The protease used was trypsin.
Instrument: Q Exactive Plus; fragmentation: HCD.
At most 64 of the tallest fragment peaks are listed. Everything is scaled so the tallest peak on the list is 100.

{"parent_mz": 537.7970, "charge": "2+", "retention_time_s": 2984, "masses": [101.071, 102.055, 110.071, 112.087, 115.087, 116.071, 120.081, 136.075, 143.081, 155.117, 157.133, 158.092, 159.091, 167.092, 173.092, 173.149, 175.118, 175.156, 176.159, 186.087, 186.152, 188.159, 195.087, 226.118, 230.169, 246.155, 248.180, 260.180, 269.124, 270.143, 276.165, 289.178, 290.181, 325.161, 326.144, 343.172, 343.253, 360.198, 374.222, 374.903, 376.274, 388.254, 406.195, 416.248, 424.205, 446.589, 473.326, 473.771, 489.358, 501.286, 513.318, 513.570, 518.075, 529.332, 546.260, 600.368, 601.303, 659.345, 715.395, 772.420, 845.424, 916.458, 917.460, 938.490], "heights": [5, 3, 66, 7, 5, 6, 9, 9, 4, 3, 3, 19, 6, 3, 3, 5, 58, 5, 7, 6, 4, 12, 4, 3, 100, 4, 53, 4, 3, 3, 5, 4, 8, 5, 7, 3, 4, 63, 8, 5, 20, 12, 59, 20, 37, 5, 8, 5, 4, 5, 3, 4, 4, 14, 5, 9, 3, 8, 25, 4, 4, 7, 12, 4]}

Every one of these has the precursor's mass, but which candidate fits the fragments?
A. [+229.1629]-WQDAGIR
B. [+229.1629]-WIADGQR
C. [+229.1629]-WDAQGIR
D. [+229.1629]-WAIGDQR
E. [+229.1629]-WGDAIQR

Candidate B. b and y ion matches: 3 for A, 9 for B, 3 for C, 5 for D and 4 for E.

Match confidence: 0.99
Annotation: 230.17 [cleaved tag], 360.20 [y3], 175.12 [y1], 715.40 [b4], 416.25 [b1], 158.09 [y1-NH3], 529.33 [b2], 388.25 [a1], 600.37 [b3], 659.35 [y6], 112.09 [immonium R-NH3], 159.09 [immonium W], 101.07 [immonium Q], 546.26 [y5], 772.42 [b5], 343.17 [y3-NH3]